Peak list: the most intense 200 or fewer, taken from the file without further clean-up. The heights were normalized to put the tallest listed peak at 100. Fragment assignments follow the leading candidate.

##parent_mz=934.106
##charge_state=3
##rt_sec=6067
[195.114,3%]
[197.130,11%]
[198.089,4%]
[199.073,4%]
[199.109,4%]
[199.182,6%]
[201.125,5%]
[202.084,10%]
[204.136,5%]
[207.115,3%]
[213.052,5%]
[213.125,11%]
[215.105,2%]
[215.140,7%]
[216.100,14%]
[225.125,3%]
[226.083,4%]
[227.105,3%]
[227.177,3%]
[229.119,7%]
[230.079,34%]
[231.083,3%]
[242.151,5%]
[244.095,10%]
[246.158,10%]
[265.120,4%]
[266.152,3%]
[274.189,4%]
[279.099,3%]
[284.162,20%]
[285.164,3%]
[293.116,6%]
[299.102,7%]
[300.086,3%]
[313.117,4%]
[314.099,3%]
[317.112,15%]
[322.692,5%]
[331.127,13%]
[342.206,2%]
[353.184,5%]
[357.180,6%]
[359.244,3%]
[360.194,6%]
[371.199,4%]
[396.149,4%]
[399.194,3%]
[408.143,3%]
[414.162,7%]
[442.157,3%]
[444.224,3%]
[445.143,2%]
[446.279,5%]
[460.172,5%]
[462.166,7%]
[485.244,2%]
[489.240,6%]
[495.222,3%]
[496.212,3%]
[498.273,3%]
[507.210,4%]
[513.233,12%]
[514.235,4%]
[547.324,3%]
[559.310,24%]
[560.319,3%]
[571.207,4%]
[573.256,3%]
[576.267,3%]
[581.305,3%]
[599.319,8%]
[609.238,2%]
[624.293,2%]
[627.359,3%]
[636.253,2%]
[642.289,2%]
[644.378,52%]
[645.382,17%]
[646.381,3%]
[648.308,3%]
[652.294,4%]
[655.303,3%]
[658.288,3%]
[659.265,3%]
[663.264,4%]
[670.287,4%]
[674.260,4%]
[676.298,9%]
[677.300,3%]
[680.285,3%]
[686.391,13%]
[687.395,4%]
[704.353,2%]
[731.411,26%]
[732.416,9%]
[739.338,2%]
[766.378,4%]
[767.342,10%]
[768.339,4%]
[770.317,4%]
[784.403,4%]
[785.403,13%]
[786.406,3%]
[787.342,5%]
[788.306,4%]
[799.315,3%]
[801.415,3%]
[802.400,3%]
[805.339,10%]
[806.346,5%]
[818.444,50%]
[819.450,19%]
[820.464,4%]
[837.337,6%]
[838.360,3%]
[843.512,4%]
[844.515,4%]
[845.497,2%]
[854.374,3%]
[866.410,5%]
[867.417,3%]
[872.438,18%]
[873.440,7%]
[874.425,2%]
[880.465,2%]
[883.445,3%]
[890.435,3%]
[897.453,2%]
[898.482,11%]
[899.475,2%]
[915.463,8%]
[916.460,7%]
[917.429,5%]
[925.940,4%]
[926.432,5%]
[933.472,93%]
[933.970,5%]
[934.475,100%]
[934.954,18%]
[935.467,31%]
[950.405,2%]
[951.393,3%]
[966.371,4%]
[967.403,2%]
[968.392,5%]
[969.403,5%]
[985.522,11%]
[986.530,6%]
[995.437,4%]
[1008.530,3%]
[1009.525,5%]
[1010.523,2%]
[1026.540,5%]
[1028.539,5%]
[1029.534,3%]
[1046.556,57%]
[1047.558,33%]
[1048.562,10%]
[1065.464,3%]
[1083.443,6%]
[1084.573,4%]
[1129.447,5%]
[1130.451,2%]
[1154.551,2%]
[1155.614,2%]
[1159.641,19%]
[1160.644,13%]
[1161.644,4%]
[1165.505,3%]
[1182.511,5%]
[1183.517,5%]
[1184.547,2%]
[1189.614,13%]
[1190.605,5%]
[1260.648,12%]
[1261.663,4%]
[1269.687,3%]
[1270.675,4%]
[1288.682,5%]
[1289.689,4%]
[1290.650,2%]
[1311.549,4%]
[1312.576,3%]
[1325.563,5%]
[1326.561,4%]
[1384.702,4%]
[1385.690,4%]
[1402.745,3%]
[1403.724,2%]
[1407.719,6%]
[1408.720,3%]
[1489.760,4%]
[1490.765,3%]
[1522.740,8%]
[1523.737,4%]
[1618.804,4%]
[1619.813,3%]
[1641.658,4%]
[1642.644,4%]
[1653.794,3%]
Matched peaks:
int. PV: 197.130
int. PT: 199.109
int. LI-CO: 199.182
int. SI: 201.125
a2: 202.084
b2-NH3: 213.052
int. DV: 215.105
int. NE-CO: 216.100
int. NE-H2O: 226.083
int. LI: 227.177
int. VE: 229.119
b2: 230.079
b2 iso1: 231.083
int. NE: 244.095
y2: 246.158
int. YE-CO: 265.120
int. SPV-H2O: 266.152
int. YD: 279.099
int. SPV: 284.162
int. SPV iso1: 285.164
int. YE: 293.116
b3-H2O: 299.102
b3-NH3: 300.086
int. ESN-H2O: 313.117
b3: 317.112
y6++: 322.692
int. ESN: 331.127
int. LID: 342.206
int. NEL: 357.180
y3: 359.244
int. PVY: 360.194
int. EYD: 408.143
b4: 414.162
y4: 446.279
int. ESNE: 460.172
int. PVYE: 489.240
b5-H2O: 495.222
b5-NH3: 496.212
int. EYDV: 507.210
b5: 513.233
b5 iso1: 514.235
y5: 547.324
int. YEYD: 571.207
y6: 644.378
y6 iso1: 645.382
y6 iso2: 646.381
a6: 648.308
b6-H2O: 658.288
b6-NH3: 659.265
b6: 676.298
b6 iso1: 677.300
y7: 731.411
y7 iso1: 732.416
y8-NH3: 801.415
b7: 805.339
b7 iso1: 806.346
y8: 818.444
y8 iso1: 819.450
y9-H2O: 915.463
y9-H2O iso1: 916.460
b8-H2O: 950.405
y10-H2O: 1028.539
y10-H2O iso1: 1029.534
y10: 1046.556
y10 iso1: 1047.558
y10 iso2: 1048.562
b9: 1083.443
y11: 1159.641
y11 iso1: 1160.644
y11 iso2: 1161.644
b10: 1182.511
b10 iso1: 1183.517
y12-H2O: 1270.675
y12: 1288.682
y12 iso1: 1289.689
b11: 1311.549
y14: 1489.760
y14 iso1: 1490.765
y15: 1618.804
y15 iso1: 1619.813
b14: 1641.658
Possible sequences:
1. NDSPVYEYDVESNELIDSSPTSIAR, near certain
Chemical formula: C119H182N30O48; Calculated mass: 2799.2723 Da; Protein: Insulin-related peptide binding protein (733013, Q1HPN0); Species: Bombyx mori; Precursor neutral mass: 2799.296 Da
Likely interfering peptide: EIQLDNAVLPTDPGMVR/2 at m/z 934.49, with y2 274.189, y5 559.310, y8 872.438, y9 985.522, y13 1384.702

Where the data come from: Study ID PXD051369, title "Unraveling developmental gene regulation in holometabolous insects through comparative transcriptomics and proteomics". The sample under study is from Bombyx mori. Sample details: material: whole animal; time: egg, freshly laid (white); stage: egg. Proteins were subjected to digestion with trypsin. MS2 spectra: HCD, acquired on Orbitrap Exploris 480.